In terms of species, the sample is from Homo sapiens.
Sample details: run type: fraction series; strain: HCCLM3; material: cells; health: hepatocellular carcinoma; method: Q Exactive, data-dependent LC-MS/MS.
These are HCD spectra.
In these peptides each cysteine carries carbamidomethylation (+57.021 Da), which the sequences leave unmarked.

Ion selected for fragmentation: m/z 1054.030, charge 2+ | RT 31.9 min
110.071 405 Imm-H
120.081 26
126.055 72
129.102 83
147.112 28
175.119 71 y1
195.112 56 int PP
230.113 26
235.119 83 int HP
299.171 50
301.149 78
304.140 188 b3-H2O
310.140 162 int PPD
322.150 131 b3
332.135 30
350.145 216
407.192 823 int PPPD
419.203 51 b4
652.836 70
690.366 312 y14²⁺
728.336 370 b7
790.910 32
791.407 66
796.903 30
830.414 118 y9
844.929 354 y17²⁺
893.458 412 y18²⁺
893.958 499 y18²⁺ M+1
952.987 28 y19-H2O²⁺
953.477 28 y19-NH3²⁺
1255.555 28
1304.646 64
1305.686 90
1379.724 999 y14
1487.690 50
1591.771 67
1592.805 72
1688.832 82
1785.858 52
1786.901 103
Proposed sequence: PSHPPPDPPILEGAVGGNEAR
Confidence in the match: fairly confident, 90%
Modifications: none
Formula: C92H143N27O30
Theoretical neutral mass: 2106.0494 Da
Explained intensity: 78%
Cleavages seen: 5 of 20
Protein match: GTPase-activating protein and VPS9 domain-containing protein 1 (GAPVD1, Q14C86)
Taxon: Homo sapiens
Order not fixed by the main ion series: P1-H3, P5-D7, P8-E12, G13-A20